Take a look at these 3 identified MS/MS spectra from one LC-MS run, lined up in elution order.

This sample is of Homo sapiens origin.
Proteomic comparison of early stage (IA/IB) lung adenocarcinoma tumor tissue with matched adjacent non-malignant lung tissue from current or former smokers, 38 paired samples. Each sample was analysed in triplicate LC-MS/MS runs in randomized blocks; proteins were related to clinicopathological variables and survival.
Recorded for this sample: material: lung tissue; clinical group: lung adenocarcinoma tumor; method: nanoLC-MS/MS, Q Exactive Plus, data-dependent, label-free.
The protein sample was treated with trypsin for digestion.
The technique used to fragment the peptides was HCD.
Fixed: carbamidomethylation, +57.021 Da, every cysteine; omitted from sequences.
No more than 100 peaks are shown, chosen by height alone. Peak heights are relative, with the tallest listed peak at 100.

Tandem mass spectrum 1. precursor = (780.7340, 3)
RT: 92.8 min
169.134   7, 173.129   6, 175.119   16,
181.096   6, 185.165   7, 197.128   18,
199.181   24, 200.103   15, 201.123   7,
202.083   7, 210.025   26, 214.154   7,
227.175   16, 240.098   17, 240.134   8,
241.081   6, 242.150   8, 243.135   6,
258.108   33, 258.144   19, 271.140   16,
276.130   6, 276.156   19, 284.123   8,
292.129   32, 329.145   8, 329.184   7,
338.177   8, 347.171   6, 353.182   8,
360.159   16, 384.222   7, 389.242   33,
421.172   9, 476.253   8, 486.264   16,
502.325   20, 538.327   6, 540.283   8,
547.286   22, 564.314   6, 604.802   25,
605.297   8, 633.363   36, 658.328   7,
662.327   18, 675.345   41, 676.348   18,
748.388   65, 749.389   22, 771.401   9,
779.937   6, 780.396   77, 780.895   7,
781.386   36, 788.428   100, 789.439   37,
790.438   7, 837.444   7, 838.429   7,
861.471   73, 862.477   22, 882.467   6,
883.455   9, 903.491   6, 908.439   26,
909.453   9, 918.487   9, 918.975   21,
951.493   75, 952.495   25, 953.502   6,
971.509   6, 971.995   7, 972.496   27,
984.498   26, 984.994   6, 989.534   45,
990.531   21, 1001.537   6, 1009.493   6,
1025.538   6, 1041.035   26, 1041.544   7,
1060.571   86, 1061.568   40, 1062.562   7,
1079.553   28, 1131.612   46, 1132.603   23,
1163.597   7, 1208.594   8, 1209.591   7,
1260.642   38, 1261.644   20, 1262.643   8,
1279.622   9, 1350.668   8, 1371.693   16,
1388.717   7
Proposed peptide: KAEAFQLYQEAAQLDMLLEK as its M+1 isotope (prob. 0.90)
Formula: C105H167N25O33S | Bonds covered: 15 of 19 | Protein match: Flotillin-1 (FLOT1, O75955) | Taxon: Homo sapiens | Residues the ladder does not order: K1-E3, A4-F5, E19-K20
Fragment matches: b7 at 788.428, y9 at 1060.571, b8 at 951.493, y7 at 861.471, y6 at 748.388, y10 at 1131.612, y8 at 989.534, b6 at 675.345, y9 isotope at 1061.568, y11 at 1260.642, b7 isotope at 789.439, y5 at 633.363, y3 at 389.242, internal QE at 258.108, internal YQ at 292.129, b9 at 1079.553, y8-NH3 at 972.496, b10++ at 604.802, b8 isotope at 952.495, internal LL-CO at 199.181, b5 at 547.286, y7 isotope at 862.477, y6 isotope at 749.389, y8 isotope at 990.531, y4 at 502.325, y11 isotope at 1261.644, y2-H2O at 258.144, y2 at 276.156, b6 isotope at 676.348, internal QE-H2O at 240.098, internal LDM at 360.159, internal AAQ at 271.140, y8-H2O++ at 486.264, internal LL at 227.175, y12-NH3 at 1371.693, internal AQ at 200.103, b7-NH3 at 771.401, b11 at 1279.622, internal YQE at 421.172, y11 2nd isotope at 1262.643, b10 at 1208.594, b6++ at 338.177, internal QEA at 329.145, b12 at 1350.668, b9++ at 540.283, internal QL at 242.150, b8++ at 476.253, b6-NH3 at 658.328, b3 at 329.184, b10 isotope at 1209.591, internal QL-CO at 214.154, y12 at 1388.717, y9 2nd isotope at 1062.562, internal AAQL at 384.222, b7 2nd isotope at 790.438, y8-H2O at 971.509, internal AFQ at 347.171, b8 2nd isotope at 953.502, internal LE at 243.135

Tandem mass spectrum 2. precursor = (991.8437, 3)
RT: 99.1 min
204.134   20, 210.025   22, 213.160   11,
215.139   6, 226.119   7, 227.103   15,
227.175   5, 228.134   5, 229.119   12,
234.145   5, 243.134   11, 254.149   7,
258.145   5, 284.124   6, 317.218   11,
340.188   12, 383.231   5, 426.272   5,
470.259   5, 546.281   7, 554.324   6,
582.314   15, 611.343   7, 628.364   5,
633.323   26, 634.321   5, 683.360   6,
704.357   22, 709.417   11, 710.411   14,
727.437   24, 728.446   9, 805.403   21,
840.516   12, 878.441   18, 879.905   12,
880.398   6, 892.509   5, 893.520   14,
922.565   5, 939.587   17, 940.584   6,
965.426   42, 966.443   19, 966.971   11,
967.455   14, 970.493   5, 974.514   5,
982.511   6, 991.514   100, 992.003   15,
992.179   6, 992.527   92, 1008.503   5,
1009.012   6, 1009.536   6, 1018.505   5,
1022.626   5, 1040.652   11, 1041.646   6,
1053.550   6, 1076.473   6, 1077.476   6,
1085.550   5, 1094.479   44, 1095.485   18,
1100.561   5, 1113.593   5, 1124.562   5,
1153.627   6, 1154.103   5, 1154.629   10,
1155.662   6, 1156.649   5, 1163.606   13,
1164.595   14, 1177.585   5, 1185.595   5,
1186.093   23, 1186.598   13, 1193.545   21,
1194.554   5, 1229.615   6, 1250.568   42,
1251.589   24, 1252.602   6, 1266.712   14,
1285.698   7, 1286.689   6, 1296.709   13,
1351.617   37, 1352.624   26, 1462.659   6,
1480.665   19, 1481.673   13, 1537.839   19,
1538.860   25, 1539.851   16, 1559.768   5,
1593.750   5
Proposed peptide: VLSTLNVLVTPELLETGVECTASNDLGK as its M+1 isotope (prob. 0.90)
Formula: C128H218N32O46S | Bonds covered: 20 of 27 | Protein match: Cell surface glycoprotein MUC18 (MCAM, P43121) | Taxon: Homo sapiens | Residues the ladder does not order: V1-L2, S3-N6, P11-E12, N24-D25, G27-K28
Fragment matches: y10 at 1094.479, y12 at 1250.568, y9 at 965.426, y13 at 1351.617, y6 at 633.323, y13 isotope at 1352.624, b7 at 727.437, y7 at 704.357, y8 at 805.403, y11 at 1193.545, y2 at 204.134, y14 at 1480.665, y10 isotope at 1095.485, b9 at 939.587, internal PE at 227.103, internal PELLE at 582.314, y22-NH3++ at 1164.595, b7-NH3 at 710.411, b12 at 1266.712, y14 isotope at 1481.673, internal VE at 229.119, internal PEL at 340.188, b8 at 840.516, b7-H2O at 709.417, y18++ at 966.971, b2 at 213.160, y3 at 317.218, internal EL at 243.134, b7 isotope at 728.446, b6-NH3 at 611.343, y5 at 546.281, internal TL at 215.139, y10-H2O at 1076.473, y10-H2O isotope at 1077.476, internal PELLET at 683.360, y14-H2O at 1462.659, b9 isotope at 940.584, internal LL at 227.175, internal NVLV at 426.272, b6 at 628.364, y15 at 1593.750, b10-H2O at 1022.626, y11 isotope at 1194.554, internal TGV at 258.145, b4-H2O at 383.231, y6 isotope at 634.321, internal LN at 228.134, b9-NH3 at 922.565

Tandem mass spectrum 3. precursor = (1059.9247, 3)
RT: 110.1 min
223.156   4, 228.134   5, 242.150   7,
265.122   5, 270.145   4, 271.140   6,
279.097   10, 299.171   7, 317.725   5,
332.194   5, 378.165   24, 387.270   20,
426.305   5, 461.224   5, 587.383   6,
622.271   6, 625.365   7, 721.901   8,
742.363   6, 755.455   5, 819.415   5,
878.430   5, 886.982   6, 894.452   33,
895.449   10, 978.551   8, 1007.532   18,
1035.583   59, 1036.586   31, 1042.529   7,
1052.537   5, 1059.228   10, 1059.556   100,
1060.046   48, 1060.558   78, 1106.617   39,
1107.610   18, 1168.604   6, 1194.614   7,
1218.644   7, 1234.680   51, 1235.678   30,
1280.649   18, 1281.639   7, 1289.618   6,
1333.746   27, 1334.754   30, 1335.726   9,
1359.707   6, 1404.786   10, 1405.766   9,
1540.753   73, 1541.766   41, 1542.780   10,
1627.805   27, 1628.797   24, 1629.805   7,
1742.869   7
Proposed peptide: KIAIFGATGQTGLTTLAQAVQAGYEVTVLVR as its M+1 isotope (prob. 0.90)
Formula: C143H238N38O43 | Bonds covered: 9 of 30 | Protein match: Flavin reductase (NADPH) (BLVRB, P30043) | Taxon: Homo sapiens | Residues the ladder does not order: K1-I4, F5-Q18, Y24-V26, T27-V28, L29-R31
Fragment matches: y9 at 1035.583, y11 at 1234.680, y10 at 1106.617, y9 isotope at 1036.586, y11 isotope at 1235.678, y12 isotope at 1334.754, y12 at 1333.746, y3 at 387.270, y13 at 1404.786, b15-H2O++ at 721.901, y8 at 978.551, internal QAV at 299.171, internal AQA at 271.140, b18++ at 886.982, y5 at 587.383, b4 at 426.305, internal AIF at 332.194